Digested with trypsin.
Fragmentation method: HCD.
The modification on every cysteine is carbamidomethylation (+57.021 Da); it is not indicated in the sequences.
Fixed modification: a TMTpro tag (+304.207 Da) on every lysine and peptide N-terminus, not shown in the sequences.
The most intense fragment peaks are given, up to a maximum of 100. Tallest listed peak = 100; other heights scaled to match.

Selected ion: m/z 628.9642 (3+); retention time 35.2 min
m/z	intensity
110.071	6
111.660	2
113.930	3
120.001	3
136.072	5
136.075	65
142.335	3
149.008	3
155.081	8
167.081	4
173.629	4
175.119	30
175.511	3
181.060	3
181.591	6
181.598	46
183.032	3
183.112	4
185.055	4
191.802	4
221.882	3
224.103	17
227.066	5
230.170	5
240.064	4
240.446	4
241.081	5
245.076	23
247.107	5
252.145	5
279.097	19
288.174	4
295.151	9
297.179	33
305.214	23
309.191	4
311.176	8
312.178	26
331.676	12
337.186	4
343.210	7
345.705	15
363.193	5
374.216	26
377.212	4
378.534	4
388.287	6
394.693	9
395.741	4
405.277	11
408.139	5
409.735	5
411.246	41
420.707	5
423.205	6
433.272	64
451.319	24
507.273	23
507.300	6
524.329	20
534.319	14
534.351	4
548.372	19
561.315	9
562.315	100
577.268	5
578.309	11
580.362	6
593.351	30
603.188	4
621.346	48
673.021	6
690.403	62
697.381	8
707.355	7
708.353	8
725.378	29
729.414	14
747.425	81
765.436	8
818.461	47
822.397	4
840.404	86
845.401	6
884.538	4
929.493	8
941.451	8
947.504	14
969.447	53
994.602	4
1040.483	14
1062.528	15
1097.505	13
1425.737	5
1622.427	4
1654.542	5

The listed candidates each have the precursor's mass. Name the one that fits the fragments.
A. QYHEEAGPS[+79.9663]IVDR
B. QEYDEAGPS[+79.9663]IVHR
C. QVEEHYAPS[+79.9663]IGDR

QEYDEAGPS[+79.9663]IVHR, labeled B.

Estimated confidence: high, 99%
Fragment assignments:
- immonium H, 110.071
- immonium Y, 136.075
- int. GP, 155.081
- y1, 175.119
- int. DE-H2O, 227.066
- int. DE, 245.076
- int. YD, 279.097
- y2-NH3, 295.151
- y5-H3PO4^2, 297.179
- intact tag, 305.214
- y2, 312.178
- y6-H3PO4^2, 345.705
- y7-H3PO4^2, 374.216
- y6^2, 394.693
- a1, 405.277
- int. EYD, 408.139
- y8-H3PO4^2, 409.735
- y3, 411.246
- y7^2, 423.205
- b1, 433.272
- y4-NH3, 507.300
- y4, 524.329
- a2, 534.319
- b2, 562.315
- y5-H3PO4, 593.351
- y6-H3PO4, 690.403
- a3, 697.381
- b3-NH3, 708.353
- b3, 725.378
- y7-H3PO4, 747.425
- y8-H3PO4, 818.461
- b4-H2O, 822.397
- b4, 840.404
- y7, 845.401
- a5, 941.451
- y9-H3PO4, 947.504
- b5, 969.447
- b6, 1040.483
- y10-H3PO4, 1062.528
- b7, 1097.505